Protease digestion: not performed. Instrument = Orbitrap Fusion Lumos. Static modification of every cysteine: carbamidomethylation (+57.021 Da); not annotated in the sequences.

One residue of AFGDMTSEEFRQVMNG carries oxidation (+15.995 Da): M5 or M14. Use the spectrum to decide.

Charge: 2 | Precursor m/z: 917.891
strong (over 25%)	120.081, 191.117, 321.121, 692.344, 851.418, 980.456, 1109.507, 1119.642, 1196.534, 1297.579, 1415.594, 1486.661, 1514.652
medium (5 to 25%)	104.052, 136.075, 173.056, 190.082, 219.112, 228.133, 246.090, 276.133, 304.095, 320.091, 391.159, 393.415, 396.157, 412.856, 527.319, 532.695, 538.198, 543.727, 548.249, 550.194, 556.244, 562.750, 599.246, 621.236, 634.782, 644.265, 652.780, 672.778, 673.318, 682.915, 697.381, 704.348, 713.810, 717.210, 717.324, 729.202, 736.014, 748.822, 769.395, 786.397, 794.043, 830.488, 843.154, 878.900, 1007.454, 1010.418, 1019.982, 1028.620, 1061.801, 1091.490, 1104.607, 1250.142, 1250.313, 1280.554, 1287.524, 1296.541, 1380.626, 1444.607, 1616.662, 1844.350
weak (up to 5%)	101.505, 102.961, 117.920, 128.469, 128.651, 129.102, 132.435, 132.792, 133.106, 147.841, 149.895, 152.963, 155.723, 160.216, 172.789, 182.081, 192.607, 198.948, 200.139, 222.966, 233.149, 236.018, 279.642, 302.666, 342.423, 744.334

The modification is assigned to M5: AFGDM(ox)TSEEFRQVMNG. Supporting ion data: y10 at 1196.534, y11 at 1297.579 and b13 at 1514.652. Fit: M5, not M14.

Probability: 99%
Peak labels: y2 = 190.082 | y3 = 321.121 | y5 = 548.249 | y6 = 704.348 | y7 = 851.418 | y8 = 980.456 | y9 = 1109.507 | y10 = 1196.534 | y11 = 1297.579 | y12 = 1444.607 | y14 = 1616.662 | b2 = 219.112 | b3 = 276.133 | b4 = 391.159 | b5 = 538.198 | b11 = 1287.524 | b11^2 = 644.265 | b12 = 1415.594 | b13 = 1514.652 | y2-17 = 173.056 | y3-17 = 304.095 | y9-18 = 1091.490 | y11-17 = 1280.554 | y12-18^2 = 713.810 | b6-18 = 621.236 | b13-18^2 = 748.822 | a2 = 191.117 | a13 = 1486.661 | int QV-28 = 200.139 | int QV = 228.133 | int MN = 246.090 | int GDM(ox) = 320.091 | immonium M = 104.052 | immonium F = 120.081